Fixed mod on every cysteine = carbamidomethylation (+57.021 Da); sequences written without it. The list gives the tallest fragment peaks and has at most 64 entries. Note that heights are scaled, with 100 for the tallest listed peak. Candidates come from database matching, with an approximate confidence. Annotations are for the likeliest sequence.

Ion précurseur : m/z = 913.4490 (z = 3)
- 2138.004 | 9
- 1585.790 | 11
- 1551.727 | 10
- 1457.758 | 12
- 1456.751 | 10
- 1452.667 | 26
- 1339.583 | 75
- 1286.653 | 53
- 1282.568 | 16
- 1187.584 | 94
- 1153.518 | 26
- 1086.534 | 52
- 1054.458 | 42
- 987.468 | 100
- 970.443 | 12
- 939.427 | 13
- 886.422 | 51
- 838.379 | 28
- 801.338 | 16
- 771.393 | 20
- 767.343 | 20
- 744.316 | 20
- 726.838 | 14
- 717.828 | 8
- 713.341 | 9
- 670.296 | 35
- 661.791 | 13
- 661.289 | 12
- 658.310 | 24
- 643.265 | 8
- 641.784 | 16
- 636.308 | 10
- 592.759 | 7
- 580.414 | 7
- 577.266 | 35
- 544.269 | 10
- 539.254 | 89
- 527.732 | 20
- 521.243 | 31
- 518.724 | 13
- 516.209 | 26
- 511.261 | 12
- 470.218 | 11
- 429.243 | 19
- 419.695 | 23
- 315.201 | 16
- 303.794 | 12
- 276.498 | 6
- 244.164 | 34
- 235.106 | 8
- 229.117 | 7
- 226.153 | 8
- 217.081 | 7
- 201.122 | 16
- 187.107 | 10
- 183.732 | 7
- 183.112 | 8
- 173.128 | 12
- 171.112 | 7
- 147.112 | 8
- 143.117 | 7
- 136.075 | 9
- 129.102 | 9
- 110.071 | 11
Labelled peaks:
987.47,y9
1187.58,y11
539.25,b6
1339.58,b14
1286.65,y12
1086.53,y10
886.42,y8
1054.46,b11
577.27,b12^2
670.30,b14^2
244.16,y2
521.24,b6-18
838.38,b9
1452.67,b15
516.21,PMATD internal
1153.52,b12
658.31,y6
419.70,b9^2
527.73,b11^2
771.39,y7
767.34,b8
429.24,y4
201.12,VT internal
641.78,b13^2
315.20,y3
1282.57,b13
726.84,b15^2
518.72,b11-18^2
661.79,b14-18^2+i
939.43,b10
970.44,y9-17
511.26,a6
1457.76,y14+i
661.29,b14-18^2
173.13,VT-28 internal
110.07,Imm-H
470.22,b10^2
1585.79,y15
1456.75,y14
187.11,SV internal
636.31,b7
544.27,y5
1551.73,b16
129.10,y1-18
717.83,b15-18^2
147.11,y1
226.15,y2-18
183.11,VT-18 internal
217.08,TD internal
171.11,GI internal
229.12,VE internal
143.12,GI-28 internal
Top candidate: HTGGSVPMATDVEGIVTVTDINDNAPK
Certainty: confident
Other contenders: none close
Modified residues: none
Calculated monoisotopic mass: 2737.3229 Da
Mass error: +0.8 ppm
Share of listed intensity explained: 91%
Cleavages seen: 21 of 26
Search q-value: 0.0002
From protein: Protocadherin-like protein (LOC116305383, A0A6P8IZC5)

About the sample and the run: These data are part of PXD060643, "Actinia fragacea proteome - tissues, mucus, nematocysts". Species: Actinia fragacea. Sample details: extract: SDT buffer protein extract, trypsin digest. Peptides were produced with trypsin as the protease. The instrument in this experiment was Q Exactive HF.